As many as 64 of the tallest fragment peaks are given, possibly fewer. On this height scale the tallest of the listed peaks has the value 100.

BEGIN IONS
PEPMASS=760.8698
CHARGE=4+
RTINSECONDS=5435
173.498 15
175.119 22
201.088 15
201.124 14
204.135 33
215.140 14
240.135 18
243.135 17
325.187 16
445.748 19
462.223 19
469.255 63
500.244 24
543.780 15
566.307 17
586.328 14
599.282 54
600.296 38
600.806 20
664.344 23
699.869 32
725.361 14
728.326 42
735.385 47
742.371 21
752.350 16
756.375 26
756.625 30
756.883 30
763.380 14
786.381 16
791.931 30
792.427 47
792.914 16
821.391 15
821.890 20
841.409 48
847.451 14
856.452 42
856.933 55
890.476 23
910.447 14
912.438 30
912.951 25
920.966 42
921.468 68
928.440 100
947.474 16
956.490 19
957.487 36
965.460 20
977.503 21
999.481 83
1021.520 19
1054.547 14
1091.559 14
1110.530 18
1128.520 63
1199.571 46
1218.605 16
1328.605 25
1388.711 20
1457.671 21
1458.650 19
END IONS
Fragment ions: y2 204.135, y4 462.223, y5 599.282, y6 728.326, y7 841.409, y8 928.440, y9 999.481, y9²⁺ 500.244, y10 1128.520, y11 1199.571, y12 1328.605, y15²⁺ 821.391, b6 742.371, b9²⁺ 543.780, b11²⁺ 664.344, b12²⁺ 699.869, b13²⁺ 735.385, b14²⁺ 791.931, b15²⁺ 856.452, b16²⁺ 920.966, b17²⁺ 956.490, b2-NH3 240.135, b15-H2O²⁺ 847.451, b17-H2O²⁺ 947.474, precursor-NH3⁴⁺ 756.375, internal EA 201.088, internal SL 201.124, internal EI-CO 215.140, internal EI 243.135, precursor-NH3⁴⁺ iso1 756.625, b14²⁺ iso1 792.427, y15²⁺ iso1 821.890, b16²⁺ iso1 921.468
Proposed peptide: KQVEQEKSEIQAALEEAEASLEHEEGK with an M+1 precursor [0.90]
Mods: none
Theoretical neutral mass: 3038.4680 Da
Bond coverage: 16 of 26
Observed mass: 3039.450 Da (M+1 peak)
Residues whose order the peaks leave open: K1-E6, K7-E9, I10-Q11, G26-K27

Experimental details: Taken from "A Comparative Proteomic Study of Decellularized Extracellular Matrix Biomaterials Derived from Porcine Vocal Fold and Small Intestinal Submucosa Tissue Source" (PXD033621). Sample species: Sus scrofa. Conditions of this sample: material: vocal fold; treatment: decellularized. Proteolysis: trypsin. What were the spectra measured on? Orbitrap Fusion.